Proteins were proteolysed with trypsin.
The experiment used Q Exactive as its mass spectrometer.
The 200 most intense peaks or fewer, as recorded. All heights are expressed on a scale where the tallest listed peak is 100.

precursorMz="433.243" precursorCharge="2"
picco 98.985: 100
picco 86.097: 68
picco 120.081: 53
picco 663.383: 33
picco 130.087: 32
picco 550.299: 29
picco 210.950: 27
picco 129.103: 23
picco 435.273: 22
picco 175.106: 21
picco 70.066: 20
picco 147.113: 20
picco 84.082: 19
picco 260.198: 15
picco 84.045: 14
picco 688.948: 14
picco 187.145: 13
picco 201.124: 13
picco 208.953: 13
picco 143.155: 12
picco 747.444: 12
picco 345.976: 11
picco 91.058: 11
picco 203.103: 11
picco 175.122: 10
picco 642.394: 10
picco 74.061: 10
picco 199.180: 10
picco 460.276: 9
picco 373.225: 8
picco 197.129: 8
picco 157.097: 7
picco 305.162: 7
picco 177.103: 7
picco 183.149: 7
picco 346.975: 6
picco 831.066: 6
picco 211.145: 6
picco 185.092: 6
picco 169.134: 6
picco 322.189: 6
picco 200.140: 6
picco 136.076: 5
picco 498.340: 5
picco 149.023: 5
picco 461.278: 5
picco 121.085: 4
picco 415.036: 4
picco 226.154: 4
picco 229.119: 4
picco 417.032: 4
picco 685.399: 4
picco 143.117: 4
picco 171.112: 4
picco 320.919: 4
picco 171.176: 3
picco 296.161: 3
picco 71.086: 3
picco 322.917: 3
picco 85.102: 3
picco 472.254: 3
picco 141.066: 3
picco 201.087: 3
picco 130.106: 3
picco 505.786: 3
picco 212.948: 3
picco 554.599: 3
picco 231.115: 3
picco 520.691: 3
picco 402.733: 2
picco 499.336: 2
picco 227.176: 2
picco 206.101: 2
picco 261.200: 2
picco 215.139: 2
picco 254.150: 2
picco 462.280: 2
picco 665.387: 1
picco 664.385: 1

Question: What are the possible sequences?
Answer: TTLDIFR
How sure: 98%

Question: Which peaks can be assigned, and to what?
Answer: 175.122 (y1+) | 322.189 (y2+) | 435.273 (y3+) | 550.299 (y4+) | 663.383 (y5+) | 203.103 (b2+) | 305.162 (y2-NH3+) | 185.092 (b2-H2O+) | 74.061 (a1+) | 175.106 (a2+) | 86.097 (Imm-L/I) | 120.081 (Imm-F) | 121.085 (Imm-F M+1) | 664.385 (y5+ M+1)